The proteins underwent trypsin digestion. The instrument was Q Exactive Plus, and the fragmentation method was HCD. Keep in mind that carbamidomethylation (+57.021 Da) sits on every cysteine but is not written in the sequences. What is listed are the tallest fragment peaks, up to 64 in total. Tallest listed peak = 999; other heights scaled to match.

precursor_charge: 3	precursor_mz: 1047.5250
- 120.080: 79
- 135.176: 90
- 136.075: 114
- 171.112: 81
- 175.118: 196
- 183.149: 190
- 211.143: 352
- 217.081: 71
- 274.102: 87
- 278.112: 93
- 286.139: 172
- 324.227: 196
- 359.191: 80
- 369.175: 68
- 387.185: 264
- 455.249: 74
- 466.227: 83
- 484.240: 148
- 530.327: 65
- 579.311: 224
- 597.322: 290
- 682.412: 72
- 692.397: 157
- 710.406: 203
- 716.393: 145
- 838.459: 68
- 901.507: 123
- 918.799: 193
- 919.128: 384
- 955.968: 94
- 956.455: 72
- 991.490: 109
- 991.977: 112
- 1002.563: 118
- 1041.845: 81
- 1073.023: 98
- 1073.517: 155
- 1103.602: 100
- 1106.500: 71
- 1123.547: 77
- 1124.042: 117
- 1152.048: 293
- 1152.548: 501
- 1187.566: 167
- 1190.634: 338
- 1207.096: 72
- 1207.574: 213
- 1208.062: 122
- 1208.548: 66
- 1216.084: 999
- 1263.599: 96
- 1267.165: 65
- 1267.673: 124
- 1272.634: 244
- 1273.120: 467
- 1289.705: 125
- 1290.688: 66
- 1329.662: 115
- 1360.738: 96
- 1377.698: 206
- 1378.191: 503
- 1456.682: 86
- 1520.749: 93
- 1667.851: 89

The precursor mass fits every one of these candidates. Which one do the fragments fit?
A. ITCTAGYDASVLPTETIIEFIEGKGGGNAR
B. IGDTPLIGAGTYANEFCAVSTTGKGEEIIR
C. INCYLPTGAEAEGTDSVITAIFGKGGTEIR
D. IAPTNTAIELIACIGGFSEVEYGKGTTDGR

Option B.

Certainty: very high
Peak assignments:
120.080: imm F
136.075: imm Y
171.112: b2
175.118: y1
183.149: int. PL-CO
211.143: int. PL
217.081: int. DT
274.102: int. GDT
286.139: b3
324.227: int. PLI
359.191: a4
369.175: b4-H2O
387.185: b4
466.227: b5-H2O
484.240: b5
530.327: y4
579.311: b6-H2O
597.322: b6
682.412: a7
692.397: b7-H2O
710.406: b7
716.393: y6
838.459: b9
901.507: y8
955.968: y17++
991.490: y18++
1002.563: y9
1041.845: precursor-NH3+++
1073.023: y19++
1073.517: y19++ isotope
1103.602: y10
1123.547: y20++
1124.042: y20++ isotope
1152.048: y21++
1152.548: y21++ isotope
1187.566: y22++
1190.634: y11
1207.574: y23-NH3++
1216.084: y23++
1263.599: y24-H2O++
1272.634: y24++
1289.705: y12
1360.738: y13
1377.698: y26++
1378.191: y26++ isotope
1456.682: b15-NH3
1520.749: y14
1667.851: y15